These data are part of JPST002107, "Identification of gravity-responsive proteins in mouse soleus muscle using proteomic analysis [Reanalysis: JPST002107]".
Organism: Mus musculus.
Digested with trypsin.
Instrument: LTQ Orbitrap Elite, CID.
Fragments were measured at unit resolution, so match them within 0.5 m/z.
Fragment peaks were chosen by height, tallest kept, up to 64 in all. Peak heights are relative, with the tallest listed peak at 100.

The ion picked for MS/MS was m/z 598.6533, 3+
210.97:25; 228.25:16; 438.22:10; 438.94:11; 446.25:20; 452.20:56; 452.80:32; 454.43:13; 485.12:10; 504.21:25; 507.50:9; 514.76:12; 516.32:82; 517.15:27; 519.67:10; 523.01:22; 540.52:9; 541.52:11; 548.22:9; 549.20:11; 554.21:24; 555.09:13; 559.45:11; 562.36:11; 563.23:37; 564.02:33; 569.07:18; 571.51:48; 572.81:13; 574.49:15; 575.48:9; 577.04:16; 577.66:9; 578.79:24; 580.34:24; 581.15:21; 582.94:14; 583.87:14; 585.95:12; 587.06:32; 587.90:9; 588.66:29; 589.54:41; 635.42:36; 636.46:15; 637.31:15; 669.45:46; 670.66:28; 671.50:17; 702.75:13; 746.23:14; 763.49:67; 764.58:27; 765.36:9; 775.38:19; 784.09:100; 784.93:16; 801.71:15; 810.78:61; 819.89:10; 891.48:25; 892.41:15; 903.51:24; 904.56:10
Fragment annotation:
504.21	y(4)
635.42	y(5) +M
763.49	y(6) +Q
891.48	y(7) +K
446.25	y(7)++
514.76	y(8)++ +H
563.23	y(9)++ +P
784.09	y(13)++
228.25	b(2) +AR
669.45	b(6)
903.51	b(8) +PH
452.20	b(8)++
516.32	b(9)++ +K
580.34	b(10)++ +Q
746.23	b(13)++ +MLS
810.78	b(14)++ +E
507.50	b(9)-H2O++
571.51	b(10)-H2O++
636.46	y(5) iso1
764.58	y(6) iso1
892.41	y(7) iso1
904.56	b(8) iso1
Peptide call: ARPESKPHKQMLSER (confidence 0.99)
Explained intensity: 52%
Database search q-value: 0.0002
From protein: Atypical kinase COQ8A, mitochondrial (Coq8a, Q60936)
Residues: 183-197
Protein's organism: Mus musculus